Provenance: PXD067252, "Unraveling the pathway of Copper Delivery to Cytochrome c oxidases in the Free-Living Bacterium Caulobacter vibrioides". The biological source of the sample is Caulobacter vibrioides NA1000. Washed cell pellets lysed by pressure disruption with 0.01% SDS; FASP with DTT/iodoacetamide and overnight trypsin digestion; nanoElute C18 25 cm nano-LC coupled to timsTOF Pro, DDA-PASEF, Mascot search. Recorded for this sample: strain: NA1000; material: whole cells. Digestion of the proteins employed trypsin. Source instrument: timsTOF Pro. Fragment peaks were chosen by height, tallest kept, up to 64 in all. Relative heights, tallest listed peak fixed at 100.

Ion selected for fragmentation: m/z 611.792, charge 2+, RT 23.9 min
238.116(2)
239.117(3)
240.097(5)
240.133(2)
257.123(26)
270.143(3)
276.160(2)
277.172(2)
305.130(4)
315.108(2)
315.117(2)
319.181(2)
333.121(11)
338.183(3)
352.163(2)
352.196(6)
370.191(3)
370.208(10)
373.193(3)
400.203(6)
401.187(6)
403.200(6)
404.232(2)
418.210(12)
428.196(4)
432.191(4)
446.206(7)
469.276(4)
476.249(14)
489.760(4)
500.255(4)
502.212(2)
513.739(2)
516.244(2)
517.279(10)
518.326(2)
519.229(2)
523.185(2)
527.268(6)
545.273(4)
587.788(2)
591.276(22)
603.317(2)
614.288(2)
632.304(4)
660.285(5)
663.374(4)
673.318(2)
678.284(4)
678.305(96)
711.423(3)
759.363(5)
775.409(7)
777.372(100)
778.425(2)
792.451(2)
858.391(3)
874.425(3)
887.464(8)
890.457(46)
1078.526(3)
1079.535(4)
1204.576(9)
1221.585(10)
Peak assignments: [(476.249, "y4"), (591.276, "y5 +D"), (678.305, "y6 +S"), (777.372, "y7 +V"), (890.457, "y8 +I"), (1078.526, "y10 +GM"), (333.121, "b4"), (446.206, "b5 +I"), (545.273, "b6 +V"), (632.304, "b7 +S"), (660.285, "y6-H2O"), (759.363, "y7-H2O"), (315.108, "b4-H2O"), (428.196, "b5-H2O"), (527.268, "b6-H2O"), (614.288, "b7-H2O"), (305.130, "a4"), (418.210, "a5"), (517.279, "a6"), (1079.535, "y10+i")]
Proposed peptide: GSGMIVSDAETR
Reliability: 99%
Elemental formula: C48H83N15O20S | Explained intensity: 66% | Cleavages seen: 6 of 11 | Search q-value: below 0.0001 | Measured neutral mass: 1221.569 Da | Residues the ladder does not order: G1-S2, G3-M4, A9-R12